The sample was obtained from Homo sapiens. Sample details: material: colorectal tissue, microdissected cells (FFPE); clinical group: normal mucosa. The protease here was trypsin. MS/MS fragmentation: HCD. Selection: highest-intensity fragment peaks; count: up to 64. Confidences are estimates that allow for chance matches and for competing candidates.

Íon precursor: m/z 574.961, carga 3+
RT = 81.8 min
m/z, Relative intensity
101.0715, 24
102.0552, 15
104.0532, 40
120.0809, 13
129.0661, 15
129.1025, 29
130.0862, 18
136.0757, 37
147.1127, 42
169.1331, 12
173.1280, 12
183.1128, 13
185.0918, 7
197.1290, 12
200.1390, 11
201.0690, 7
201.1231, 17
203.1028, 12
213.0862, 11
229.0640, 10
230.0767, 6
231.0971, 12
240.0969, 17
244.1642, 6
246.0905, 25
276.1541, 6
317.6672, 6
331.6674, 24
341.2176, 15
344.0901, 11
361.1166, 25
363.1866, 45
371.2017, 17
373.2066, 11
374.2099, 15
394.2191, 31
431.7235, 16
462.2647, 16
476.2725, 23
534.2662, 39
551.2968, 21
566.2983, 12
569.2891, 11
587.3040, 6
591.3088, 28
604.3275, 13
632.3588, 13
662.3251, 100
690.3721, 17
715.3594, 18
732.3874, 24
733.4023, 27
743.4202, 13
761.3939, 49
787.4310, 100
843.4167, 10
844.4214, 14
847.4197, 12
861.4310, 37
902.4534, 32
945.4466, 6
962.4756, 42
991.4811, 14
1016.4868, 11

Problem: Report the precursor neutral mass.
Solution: Neutral mass: 1721.861 Da; formula: (m/z − 1.00728) × 3.

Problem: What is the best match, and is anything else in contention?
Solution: DRVYQVTEQQISEK (0.99)

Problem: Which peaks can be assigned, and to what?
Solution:
ion	m/z
y1	147.1127
y2	276.1541
y3	363.1866
y4	476.2725
y5	604.3275
y6	732.3874
y7	861.4310
y8	962.4756
b3	371.2017
b4	534.2662
b5	662.3251
b5^2+	331.6674
b6	761.3939
b7^2+	431.7235
b8	991.4811
y1-H2O	129.1025
y1-NH3	130.0862
y5-NH3	587.3040
y6-NH3	715.3594
y7-H2O	843.4167
y8-NH3	945.4466
b7-H2O	844.4214
a6	733.4023
precursor-NH3^3+	569.2891
int VT-CO	173.1280
int VT-H2O	183.1128
int VT	201.1231
int TE-CO	203.1028
int TE-H2O	213.0862
int TE	231.0971
immonium Q	101.0715
immonium E	102.0552
immonium Y	136.0757

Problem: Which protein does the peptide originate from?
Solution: Transport and Golgi organization protein 1 homolog (MIA3, Q5JRA6), residues 1206 to 1219.

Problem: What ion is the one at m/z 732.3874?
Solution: That peak, m/z 732.3874, is y6: the last 6 residues (QQISEK), charge 1+.